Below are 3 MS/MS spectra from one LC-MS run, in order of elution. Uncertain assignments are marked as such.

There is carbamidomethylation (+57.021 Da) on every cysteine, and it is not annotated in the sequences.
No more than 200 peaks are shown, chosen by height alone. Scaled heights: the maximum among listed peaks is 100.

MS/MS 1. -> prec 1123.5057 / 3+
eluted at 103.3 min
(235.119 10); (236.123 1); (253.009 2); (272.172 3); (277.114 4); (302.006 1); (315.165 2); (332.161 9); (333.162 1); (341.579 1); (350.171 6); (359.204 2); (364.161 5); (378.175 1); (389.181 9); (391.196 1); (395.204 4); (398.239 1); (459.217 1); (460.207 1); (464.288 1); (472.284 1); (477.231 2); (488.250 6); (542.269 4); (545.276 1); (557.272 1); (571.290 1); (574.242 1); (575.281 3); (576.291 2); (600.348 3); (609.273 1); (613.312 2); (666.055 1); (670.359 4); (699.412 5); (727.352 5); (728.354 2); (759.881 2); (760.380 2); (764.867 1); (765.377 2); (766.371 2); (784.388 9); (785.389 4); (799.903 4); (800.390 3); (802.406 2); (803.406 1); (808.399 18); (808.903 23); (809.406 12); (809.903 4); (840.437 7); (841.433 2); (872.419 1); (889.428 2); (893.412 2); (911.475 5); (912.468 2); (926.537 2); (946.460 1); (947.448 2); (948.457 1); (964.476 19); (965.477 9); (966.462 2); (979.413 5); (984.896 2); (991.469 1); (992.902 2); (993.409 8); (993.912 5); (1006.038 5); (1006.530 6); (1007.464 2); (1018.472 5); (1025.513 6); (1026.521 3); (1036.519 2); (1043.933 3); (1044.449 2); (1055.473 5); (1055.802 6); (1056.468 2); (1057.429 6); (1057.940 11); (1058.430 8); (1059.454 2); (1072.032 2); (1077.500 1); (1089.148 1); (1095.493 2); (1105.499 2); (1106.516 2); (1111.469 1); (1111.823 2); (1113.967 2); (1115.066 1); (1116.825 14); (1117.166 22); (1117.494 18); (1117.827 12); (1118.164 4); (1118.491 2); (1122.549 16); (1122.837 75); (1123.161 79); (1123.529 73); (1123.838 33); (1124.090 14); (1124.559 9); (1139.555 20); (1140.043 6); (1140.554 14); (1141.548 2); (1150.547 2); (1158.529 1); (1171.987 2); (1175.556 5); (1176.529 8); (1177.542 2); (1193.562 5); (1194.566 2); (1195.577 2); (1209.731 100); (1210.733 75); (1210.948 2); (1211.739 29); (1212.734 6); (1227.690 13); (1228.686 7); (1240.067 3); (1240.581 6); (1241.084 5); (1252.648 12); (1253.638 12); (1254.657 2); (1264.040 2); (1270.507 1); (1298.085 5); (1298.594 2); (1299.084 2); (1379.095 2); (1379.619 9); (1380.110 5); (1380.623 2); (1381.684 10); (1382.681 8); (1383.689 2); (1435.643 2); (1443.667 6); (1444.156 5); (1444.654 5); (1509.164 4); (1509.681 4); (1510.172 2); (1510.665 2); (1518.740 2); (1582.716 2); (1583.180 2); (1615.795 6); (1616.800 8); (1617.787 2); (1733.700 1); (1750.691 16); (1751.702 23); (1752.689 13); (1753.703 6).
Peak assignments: 332.161 = b3-H2O+, 333.162 = b3-H2O+ 13C, 350.171 = b3+, 364.161 = int(EPH), 378.175 = y3-NH3+, 395.204 = y3+, 542.269 = y4+, 609.273 = b5+, 613.312 = y5+, 727.352 = y6+, 728.354 = y6+ 13C, 759.881 = y13++, 760.380 = y13++ 13C, 799.903 = y14-NH3++, 808.399 = y14++, 808.903 = y14++ 13C, 809.406 = y14++ 13C2, 809.903 = y14++ 13C3, 840.437 = y7+, 841.433 = y7+ 13C, 911.475 = y8+, 992.902 = b17++, 993.409 = b17++ 13C, 993.912 = b17++ 13C2, 1025.513 = y9+, 1026.521 = y9+ 13C, 1057.429 = b18++, 1113.967 = b19++, 1116.825 = precursor-NH3+++, 1117.166 = precursor-NH3+++ 13C, 1117.494 = precursor-NH3+++ 13C2, 1117.827 = precursor-NH3+++ 13C3, 1139.555 = y10+, 1140.554 = y10+ 13C, 1141.548 = y10+ 13C2, 1240.067 = y22++, 1252.648 = y11+, 1379.095 = y24++, 1381.684 = y12+, 1382.681 = y12+ 13C, 1383.689 = y12+ 13C2, 1518.740 = y13+, 1615.795 = y14+, 1616.800 = y14+ 13C, 1733.700 = b15-NH3+, 1750.691 = b15+, 1751.702 = b15+ 13C
Top candidate: TTFMQYDSDRSGTMEPHELNNALNAFGYR isolated at M+3
Assignment confidence: 0.99
Not ruled out: none in contention
Calculated mass: 3364.4877 Da | Explained intensity: 28% | Protein match: EF-hand domain-containing protein (NEMVEDRAFT_v1g81972, A7RI54)

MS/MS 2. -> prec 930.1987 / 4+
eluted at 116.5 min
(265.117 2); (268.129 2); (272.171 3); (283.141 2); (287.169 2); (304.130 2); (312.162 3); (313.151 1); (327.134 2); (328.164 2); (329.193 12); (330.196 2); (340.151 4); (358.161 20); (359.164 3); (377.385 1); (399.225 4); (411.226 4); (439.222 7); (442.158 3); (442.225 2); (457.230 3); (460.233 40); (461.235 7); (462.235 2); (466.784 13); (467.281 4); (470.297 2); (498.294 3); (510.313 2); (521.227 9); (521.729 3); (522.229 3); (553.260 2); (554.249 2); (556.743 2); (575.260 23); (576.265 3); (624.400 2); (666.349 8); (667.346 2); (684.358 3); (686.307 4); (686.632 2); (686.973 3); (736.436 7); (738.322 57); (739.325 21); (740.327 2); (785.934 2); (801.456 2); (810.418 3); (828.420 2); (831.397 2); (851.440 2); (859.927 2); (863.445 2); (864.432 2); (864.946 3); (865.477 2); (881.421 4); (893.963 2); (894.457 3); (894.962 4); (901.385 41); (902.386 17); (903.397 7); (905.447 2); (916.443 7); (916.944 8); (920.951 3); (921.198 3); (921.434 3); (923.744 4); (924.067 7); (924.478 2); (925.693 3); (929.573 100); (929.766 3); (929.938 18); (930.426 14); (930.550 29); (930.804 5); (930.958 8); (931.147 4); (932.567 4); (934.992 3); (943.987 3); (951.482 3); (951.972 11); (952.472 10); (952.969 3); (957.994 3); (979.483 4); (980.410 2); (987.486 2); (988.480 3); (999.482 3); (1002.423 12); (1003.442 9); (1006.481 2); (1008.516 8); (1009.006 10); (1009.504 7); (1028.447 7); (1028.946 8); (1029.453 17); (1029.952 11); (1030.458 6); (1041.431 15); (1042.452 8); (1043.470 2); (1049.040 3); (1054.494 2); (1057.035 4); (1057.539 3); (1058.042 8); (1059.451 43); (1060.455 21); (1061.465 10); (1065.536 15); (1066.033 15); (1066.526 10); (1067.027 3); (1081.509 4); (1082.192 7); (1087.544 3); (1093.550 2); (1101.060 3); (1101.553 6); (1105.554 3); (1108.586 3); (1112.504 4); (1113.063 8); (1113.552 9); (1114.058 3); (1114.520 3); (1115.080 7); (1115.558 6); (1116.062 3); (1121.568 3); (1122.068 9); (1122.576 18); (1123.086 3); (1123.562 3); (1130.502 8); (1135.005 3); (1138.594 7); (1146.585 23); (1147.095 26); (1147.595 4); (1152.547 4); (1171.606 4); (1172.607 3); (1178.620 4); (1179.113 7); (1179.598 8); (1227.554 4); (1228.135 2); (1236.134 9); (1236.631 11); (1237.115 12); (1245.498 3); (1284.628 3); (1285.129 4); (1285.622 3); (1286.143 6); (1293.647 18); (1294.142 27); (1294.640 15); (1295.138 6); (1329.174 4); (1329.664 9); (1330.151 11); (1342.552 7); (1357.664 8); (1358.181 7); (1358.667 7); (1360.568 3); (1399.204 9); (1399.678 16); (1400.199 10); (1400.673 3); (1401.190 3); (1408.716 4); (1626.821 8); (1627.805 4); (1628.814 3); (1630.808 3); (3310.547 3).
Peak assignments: 265.117 = int(TY), 272.171 = y2+, 312.162 = y3-NH3+, 327.134 = int(YY), 329.193 = y3+, 330.196 = y3+ 13C, 340.151 = b3-H2O+, 358.161 = b3+, 359.164 = b3+ 13C, 439.222 = b4-H2O+, 442.158 = int(YYD), 442.225 = y4-H2O+, 457.230 = b4+, 460.233 = y4+, 461.235 = y4+ 13C, 462.235 = y4+ 13C2, 521.227 = y9-H2O++, 521.729 = y9-H2O++ 13C, 522.229 = y9-H2O++ 13C2, 553.260 = b5-H2O+, 554.249 = b5-NH3+, 556.743 = y10-H2O++, 575.260 = y5+, 576.265 = y5+ 13C, 666.349 = b6-H2O+, 667.346 = b6-H2O+ 13C, 684.358 = b6+, 738.322 = y6+, 739.325 = y6+ 13C, 740.327 = y6+ 13C2, 851.440 = b8-NH3+, 901.385 = y7+, 902.386 = y7+ 13C, 903.397 = y7+ 13C2, 905.447 = b25+++, 1002.423 = y8+, 1041.431 = y9-H2O+, 1049.040 = b19-NH3++, 1059.451 = y9+, 1060.455 = y9+ 13C, 1061.465 = y9+ 13C2, 1112.504 = y10-H2O+, 1113.063 = b20-H2O++, 1122.068 = b20++, 1122.576 = b20++ 13C, 1123.086 = b20++ 13C2, 1130.502 = y10+, 1178.620 = b21++, 1179.113 = b21++ 13C, 1236.134 = b22++, 1236.631 = b22++ 13C, 1245.498 = y11+, 1284.628 = b23-H2O++, 1285.129 = b23-H2O++ 13C, 1285.622 = b23-H2O++ 13C2, 1293.647 = b23++, 1294.142 = b23++ 13C, 1294.640 = b23++ 13C2, 1295.138 = b23++ 13C3, 1329.174 = b24++, 1329.664 = b24++ 13C, 1342.552 = y12-H2O+, 1357.664 = b25++, 1360.568 = y12+, 1399.204 = b26-H2O++, 1399.678 = b26-NH3++
Top candidate: EDLVNLALNRPNQLHGELSELDDAGTYYDMGPR isolated at M+2
Assignment confidence: 0.75
Not ruled out: EDLVNLALN[+0.9840]RPNQLHGELSELDDAGTYYDMGPR isolated at M+1 (0.05); EDLVNLALNRPN[+0.9840]QLHGELSELDDAGTYYDMGPR isolated at M+1 (0.05)
Protein match: Protein DD3-3 (NEMVEDRAFT_v1g239646, A7RNS1)

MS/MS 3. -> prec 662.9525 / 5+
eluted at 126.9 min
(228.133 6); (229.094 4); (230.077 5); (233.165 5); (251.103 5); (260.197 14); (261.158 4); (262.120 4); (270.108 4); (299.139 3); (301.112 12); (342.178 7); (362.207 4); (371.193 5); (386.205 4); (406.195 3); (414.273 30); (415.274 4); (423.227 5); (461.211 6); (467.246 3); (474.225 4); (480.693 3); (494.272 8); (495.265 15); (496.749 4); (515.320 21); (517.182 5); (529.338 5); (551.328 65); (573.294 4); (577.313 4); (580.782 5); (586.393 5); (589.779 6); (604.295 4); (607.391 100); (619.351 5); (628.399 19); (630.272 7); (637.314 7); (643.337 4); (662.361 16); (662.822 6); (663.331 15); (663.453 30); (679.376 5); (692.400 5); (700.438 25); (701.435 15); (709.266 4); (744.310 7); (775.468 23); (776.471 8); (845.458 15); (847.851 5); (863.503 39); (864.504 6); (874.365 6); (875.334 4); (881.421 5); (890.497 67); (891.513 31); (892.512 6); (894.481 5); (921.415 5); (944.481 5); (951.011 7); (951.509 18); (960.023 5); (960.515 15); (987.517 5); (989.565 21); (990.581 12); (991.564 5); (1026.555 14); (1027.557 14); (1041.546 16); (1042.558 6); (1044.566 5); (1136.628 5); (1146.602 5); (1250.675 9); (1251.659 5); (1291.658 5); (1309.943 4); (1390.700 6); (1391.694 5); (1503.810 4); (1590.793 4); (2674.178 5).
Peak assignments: 251.103 = b2+, 260.197 = y2+, 342.178 = int(NQV), 386.205 = int(QVAS), 461.211 = b8++, 580.782 = b11-H2O++, 586.393 = y5+, 589.779 = b11++, 637.314 = b12-H2O++, 700.438 = y6+, 701.435 = y6+ 13C, 863.503 = y7+, 864.504 = y7+ 13C, 921.415 = b8+, 951.011 = b18-H2O++, 951.509 = b18-NH3++, 960.023 = b18++, 960.515 = y16++, 1026.555 = y8+, 1027.557 = y8+ 13C, 1041.546 = b19++, 1136.628 = y20-H2O++, 1250.675 = y22-NH3++, 1291.658 = b12+, 1390.700 = b13+, 1391.694 = b13+ 13C, 1503.810 = b14+, 1590.793 = b15+
Top candidate: SYGQRSNQVASLVISKLSYMAYYNNLVLK isolated at M+1
Assignment confidence: 0.99
Not ruled out: none in contention
Calculated mass: 3308.7227 Da | Explained intensity: 28% | Protein match: Vitellogenin (NEMVEDRAFT_v1g205229, A7S177)

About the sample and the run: Derived from Nematostella vectensis. The digestion used trypsin. Mass spectrometer Q Exactive, fragmentation HCD.